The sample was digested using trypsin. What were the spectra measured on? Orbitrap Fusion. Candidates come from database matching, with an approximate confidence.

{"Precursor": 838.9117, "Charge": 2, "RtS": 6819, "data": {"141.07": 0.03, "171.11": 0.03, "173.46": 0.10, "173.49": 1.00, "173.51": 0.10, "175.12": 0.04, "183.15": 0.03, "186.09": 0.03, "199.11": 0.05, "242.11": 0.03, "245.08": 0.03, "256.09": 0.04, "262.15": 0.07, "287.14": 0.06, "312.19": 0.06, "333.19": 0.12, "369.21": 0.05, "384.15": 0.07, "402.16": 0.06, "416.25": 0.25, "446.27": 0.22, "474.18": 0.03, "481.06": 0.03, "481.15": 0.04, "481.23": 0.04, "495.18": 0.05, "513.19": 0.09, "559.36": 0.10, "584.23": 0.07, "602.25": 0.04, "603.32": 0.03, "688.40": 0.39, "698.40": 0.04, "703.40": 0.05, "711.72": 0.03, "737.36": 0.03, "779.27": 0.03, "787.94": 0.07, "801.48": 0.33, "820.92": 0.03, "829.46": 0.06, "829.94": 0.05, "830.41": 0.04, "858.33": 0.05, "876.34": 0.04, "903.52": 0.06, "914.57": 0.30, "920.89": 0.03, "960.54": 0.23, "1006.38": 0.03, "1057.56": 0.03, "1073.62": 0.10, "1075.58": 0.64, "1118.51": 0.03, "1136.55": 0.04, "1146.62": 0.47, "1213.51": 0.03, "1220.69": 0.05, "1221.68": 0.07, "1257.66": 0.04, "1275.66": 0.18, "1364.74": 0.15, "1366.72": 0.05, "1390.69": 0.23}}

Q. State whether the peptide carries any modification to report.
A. Yes, the peptide has carboxymethylation on C8.

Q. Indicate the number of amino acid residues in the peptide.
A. It has 16 residues.

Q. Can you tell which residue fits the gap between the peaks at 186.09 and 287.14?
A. The gap equals 101.05 and corresponds to threonine (T), which has a residue mass of 101.05.

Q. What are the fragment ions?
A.
* 175.12 = y1
* 186.09 = b3
* 245.08 = int DE
* 262.15 = y2
* 287.14 = b4
* 333.19 = y3
* 384.15 = b5-H2O
* 402.16 = b5
* 446.27 = y4
* 513.19 = b6-H2O
* 559.36 = y5
* 584.23 = b7-H2O
* 602.25 = b7
* 688.40 = y6
* 737.36 = y13-H2O^2
* 801.48 = y7
* 858.33 = b9-H2O
* 876.34 = b9
* 914.57 = y8
* 1057.56 = y9-H2O
* 1075.58 = y9
* 1146.62 = y10
* 1275.66 = y11
* 1390.69 = y12

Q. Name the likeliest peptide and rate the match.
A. GAGTDEAC[+58.0055]LIEILASR [confident]
Probably mixed in: TPIGSFLGSLSSLPATK (2+), giving b2 199.11, b3 312.19, b4 369.21, y4 416.25, b6 603.32, y7 703.40, y9 903.52, y10 960.54, y11 1073.62, y12 1220.69, y14 1364.74